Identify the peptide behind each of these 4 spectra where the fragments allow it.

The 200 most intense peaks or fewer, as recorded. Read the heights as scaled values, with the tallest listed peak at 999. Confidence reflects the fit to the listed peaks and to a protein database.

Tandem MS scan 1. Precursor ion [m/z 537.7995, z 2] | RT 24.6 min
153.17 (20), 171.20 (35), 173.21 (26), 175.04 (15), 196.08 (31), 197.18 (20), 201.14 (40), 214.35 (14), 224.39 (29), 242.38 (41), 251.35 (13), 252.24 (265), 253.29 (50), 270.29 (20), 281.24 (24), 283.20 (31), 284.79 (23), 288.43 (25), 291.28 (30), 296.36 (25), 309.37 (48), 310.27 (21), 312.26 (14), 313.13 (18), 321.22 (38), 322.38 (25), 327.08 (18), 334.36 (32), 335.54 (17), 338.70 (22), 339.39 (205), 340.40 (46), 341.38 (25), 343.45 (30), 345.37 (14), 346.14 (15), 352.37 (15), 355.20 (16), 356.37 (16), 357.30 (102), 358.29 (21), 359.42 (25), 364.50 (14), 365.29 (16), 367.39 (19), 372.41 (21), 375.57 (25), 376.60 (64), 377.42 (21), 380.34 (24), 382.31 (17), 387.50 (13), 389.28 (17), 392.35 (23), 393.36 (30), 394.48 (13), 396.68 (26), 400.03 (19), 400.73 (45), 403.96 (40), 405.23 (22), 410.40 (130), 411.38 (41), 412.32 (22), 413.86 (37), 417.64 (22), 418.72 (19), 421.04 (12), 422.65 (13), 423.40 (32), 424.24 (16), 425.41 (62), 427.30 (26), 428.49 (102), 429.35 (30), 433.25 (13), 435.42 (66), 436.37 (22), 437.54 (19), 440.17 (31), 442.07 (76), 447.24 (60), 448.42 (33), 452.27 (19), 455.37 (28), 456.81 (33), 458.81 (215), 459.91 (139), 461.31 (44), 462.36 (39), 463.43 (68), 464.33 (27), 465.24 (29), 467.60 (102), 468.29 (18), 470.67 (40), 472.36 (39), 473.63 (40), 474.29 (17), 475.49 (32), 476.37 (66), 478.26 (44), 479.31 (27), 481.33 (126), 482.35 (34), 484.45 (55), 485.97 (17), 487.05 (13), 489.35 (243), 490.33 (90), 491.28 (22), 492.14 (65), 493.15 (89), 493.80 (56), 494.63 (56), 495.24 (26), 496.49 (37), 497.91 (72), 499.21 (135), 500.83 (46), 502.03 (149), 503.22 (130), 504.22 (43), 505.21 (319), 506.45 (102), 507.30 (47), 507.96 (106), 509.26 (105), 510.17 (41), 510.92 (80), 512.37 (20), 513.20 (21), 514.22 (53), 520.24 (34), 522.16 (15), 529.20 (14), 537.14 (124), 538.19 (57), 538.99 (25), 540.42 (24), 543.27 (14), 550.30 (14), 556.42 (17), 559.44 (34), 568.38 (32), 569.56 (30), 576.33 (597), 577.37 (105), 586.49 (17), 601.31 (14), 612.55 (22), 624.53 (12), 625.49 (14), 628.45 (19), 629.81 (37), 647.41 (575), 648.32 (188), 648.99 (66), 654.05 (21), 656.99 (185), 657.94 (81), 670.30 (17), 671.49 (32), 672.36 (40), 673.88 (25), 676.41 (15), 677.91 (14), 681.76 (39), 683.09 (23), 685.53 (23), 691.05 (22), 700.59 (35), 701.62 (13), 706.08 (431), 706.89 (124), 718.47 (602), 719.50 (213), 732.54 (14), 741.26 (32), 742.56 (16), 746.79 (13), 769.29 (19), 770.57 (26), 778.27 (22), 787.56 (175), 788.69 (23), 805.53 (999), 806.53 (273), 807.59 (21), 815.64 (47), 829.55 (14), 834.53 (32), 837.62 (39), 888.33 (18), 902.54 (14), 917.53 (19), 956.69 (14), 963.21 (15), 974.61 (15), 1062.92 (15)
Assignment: no reliable match

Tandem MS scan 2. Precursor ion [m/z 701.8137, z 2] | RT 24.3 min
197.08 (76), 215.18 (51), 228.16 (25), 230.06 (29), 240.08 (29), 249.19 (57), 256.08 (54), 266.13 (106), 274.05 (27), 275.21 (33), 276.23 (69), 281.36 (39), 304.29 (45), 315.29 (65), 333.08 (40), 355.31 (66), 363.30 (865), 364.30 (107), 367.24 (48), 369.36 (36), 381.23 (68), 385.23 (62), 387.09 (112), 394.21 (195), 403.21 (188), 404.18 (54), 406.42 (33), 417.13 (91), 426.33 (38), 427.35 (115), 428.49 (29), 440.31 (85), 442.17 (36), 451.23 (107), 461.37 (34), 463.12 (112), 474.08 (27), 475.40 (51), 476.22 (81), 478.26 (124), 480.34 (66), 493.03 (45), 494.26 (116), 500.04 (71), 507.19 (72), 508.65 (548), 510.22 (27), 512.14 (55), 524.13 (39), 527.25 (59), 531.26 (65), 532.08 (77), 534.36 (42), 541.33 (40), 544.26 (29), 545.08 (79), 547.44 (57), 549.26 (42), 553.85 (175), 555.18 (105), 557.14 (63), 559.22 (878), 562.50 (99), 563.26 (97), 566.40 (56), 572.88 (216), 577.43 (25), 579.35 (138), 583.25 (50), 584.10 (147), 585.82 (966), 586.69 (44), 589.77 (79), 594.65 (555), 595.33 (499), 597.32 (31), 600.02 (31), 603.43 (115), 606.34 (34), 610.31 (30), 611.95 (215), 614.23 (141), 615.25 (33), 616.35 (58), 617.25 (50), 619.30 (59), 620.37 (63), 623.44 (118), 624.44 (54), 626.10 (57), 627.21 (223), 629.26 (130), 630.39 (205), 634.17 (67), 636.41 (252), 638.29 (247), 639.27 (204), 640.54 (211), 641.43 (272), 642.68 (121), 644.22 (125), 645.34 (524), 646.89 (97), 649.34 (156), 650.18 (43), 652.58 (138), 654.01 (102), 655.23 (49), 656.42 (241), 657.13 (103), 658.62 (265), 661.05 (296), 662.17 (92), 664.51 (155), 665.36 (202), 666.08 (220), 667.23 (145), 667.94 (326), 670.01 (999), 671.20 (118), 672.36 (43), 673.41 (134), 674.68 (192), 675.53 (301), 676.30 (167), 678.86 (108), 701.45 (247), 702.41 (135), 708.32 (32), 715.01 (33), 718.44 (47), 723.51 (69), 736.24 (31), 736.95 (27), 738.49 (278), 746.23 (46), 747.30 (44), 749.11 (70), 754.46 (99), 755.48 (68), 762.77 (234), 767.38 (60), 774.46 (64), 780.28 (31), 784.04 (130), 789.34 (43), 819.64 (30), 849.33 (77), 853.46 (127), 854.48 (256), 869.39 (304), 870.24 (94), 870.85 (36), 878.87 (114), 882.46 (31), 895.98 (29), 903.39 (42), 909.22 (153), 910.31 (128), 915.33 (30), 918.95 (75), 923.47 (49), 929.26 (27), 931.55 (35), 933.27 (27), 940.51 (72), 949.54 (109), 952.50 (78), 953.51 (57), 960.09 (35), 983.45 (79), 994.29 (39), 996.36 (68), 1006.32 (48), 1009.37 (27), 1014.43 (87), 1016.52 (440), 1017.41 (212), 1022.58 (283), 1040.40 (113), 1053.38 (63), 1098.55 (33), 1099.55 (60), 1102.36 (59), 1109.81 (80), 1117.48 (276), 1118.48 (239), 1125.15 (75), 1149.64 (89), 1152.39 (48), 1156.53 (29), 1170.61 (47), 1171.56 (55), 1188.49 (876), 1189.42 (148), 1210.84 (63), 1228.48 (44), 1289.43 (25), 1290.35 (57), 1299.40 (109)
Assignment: ITATM[+31.9898]DDM[+15.9949]LSTR, probability 90%
Formula: C54H95N15O24S2 | Precursor error: +0.9 ppm | Intensity explained: 29% | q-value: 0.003 | Protein: AT-rich interactive domain-containing protein 1A (Arid1a, A2BH40) | Location: 1905-1916
Peaks accounted for:
| m/z | ion |
|---|---|
| 215.18 | b2 |
| 276.23 | y2 |
| 363.30 | y3 |
| 364.30 | y3 13C |
| 369.36 | b4-H2O |
| 427.35 | y7^2 |
| 476.22 | y4 |
| 508.65 | y8^2 |
| 559.22 | y9^2 |
| 594.65 | y10^2 |
| 623.44 | y5 |
| 624.44 | y5 13C |
| 645.34 | y11^2 |
| 665.36 | b6 |
| 738.49 | y6 |
| 853.46 | y7 |
| 1016.52 | y8 |
| 1017.41 | y8 13C |
| 1022.58 | b9-H2O |
| 1040.40 | b9 |
| 1117.48 | y9 |
| 1118.48 | y9 13C |
| 1170.61 | y10-H2O |
| 1188.49 | y10 |
| 1189.42 | y10 13C |

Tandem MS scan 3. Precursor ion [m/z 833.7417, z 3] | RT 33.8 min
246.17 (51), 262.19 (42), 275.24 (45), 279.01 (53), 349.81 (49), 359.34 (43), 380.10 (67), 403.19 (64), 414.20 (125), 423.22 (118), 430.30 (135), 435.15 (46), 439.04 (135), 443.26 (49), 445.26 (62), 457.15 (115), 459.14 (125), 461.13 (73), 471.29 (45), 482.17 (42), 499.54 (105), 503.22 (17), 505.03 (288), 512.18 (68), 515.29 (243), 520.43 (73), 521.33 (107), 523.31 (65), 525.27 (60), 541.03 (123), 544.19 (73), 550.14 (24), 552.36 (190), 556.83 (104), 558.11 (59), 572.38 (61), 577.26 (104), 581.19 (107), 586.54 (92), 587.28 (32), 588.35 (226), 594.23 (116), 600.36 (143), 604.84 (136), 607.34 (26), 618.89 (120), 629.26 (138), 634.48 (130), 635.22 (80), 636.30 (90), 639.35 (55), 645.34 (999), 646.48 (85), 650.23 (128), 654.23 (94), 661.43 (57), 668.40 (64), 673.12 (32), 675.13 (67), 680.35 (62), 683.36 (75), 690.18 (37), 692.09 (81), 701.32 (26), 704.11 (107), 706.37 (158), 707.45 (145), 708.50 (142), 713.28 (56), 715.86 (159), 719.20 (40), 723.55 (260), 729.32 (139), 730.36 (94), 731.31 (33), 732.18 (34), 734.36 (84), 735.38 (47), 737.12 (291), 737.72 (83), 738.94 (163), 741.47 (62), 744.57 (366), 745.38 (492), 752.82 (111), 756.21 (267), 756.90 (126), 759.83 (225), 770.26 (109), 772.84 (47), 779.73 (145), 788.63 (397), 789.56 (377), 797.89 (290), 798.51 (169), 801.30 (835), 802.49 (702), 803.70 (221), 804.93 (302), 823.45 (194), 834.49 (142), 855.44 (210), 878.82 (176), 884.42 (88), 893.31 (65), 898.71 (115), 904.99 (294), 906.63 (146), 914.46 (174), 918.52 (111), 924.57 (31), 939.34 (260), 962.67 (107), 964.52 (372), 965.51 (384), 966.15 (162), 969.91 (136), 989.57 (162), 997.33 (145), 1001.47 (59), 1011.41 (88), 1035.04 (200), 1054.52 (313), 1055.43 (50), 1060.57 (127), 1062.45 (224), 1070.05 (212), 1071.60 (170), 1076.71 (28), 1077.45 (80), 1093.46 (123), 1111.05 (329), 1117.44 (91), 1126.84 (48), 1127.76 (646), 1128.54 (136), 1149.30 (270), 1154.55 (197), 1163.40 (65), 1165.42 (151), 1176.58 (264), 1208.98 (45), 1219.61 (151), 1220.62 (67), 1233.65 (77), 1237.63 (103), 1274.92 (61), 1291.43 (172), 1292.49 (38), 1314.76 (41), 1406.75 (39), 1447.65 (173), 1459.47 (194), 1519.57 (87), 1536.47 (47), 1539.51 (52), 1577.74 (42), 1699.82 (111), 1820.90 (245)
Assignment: [+27.9949]-HIIENAKQDVDDEYGVSQALAR, probability 80%
Peaks accounted for:
| m/z | ion |
|---|---|
| 246.17 | y2 |
| 279.01 | b2 |
| 359.34 | y3 |
| 430.30 | y4 |
| 503.22 | b4-H2O |
| 521.33 | b4 |
| 604.84 | y11^2 |
| 607.34 | a5 |
| 635.22 | b5 |
| 645.34 | y6 |
| 704.11 | b12^2 |
| 706.37 | b6 |
| 744.57 | y7 |
| 801.30 | y8 |
| 964.52 | y9 |
| 1054.52 | y19^2 |
| 1077.45 | b9 |
| 1093.46 | y10 |
| 1111.05 | y20^2 |
| 1127.76 | b20^2 |
| 1176.58 | b10 |
| 1406.75 | b12 |

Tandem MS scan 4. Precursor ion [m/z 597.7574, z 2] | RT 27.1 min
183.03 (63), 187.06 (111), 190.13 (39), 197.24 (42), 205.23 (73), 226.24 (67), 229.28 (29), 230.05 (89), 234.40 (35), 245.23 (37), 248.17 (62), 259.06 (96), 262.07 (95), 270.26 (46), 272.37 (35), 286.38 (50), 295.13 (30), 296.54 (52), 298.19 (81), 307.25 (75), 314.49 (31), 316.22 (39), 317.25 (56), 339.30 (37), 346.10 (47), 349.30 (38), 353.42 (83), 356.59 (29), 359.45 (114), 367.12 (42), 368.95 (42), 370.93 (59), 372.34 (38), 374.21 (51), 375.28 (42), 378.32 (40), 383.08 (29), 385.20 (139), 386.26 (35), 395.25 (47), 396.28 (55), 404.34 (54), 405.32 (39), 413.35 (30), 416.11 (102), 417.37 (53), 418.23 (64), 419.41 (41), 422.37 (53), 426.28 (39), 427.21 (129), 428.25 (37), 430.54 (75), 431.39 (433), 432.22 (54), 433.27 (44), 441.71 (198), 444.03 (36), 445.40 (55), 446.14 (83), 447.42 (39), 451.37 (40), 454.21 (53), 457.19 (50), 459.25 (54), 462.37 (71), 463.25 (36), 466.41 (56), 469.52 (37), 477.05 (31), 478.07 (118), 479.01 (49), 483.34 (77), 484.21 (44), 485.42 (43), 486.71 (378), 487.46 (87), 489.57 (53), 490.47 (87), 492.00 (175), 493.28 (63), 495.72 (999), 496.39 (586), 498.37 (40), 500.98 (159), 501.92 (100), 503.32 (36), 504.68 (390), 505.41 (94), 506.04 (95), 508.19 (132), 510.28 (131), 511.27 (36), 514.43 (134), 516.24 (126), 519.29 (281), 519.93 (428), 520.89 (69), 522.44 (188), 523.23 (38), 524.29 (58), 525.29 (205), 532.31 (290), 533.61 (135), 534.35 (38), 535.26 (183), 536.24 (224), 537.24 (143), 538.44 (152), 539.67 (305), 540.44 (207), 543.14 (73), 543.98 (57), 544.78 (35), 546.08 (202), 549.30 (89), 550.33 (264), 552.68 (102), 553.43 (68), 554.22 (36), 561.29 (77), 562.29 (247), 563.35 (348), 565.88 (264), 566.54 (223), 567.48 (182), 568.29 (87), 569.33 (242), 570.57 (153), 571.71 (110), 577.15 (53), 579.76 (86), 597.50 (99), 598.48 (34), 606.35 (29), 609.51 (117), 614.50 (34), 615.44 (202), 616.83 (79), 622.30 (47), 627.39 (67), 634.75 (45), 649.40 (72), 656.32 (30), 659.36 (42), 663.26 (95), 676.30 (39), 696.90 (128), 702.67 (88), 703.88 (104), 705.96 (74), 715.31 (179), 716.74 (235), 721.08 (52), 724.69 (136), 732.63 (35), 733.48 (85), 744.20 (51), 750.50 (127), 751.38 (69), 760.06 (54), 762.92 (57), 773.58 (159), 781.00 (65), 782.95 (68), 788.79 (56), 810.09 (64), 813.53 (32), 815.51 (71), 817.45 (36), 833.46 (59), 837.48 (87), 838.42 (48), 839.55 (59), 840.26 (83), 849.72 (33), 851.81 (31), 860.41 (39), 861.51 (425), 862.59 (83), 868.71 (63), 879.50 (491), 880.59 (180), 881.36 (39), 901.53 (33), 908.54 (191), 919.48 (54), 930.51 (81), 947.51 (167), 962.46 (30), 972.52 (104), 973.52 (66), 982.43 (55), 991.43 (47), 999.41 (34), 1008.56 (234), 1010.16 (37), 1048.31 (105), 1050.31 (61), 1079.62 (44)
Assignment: DAEEW[+31.9898]FHTK, probability 90%
Formula: C53H71N13O19 | Precursor error: +1.1 ppm | Intensity explained: 13% | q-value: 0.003
Peaks accounted for:
| m/z | ion |
|---|---|
| 187.06 | b2 |
| 248.17 | y2 |
| 298.19 | b3-H2O |
| 316.22 | b3 |
| 385.20 | y3 |
| 386.26 | y3 13C |
| 427.21 | b4-H2O |
| 428.25 | b4-H2O 13C |
| 504.68 | y7^2 |
| 532.31 | y4 |
| 663.26 | b5 |
| 750.50 | y5 |
| 751.38 | y5 13C |
| 879.50 | y6 |
| 880.59 | y6 13C |
| 947.51 | b7 |
| 1008.56 | y7 |
| 1079.62 | y8 |

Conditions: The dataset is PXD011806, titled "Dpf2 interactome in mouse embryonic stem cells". The sample derives from Mus musculus. Recorded for this sample: strain: E14; material: embryonic stem cells; extract: formaldehyde cross-linked FLAG affinity purification eluate, all gel bands. Proteins were digested with trypsin. The instrument was LTQ Orbitrap Velos, and the fragmentation method was CID. Fragment m/z values are accurate only to about 0.5.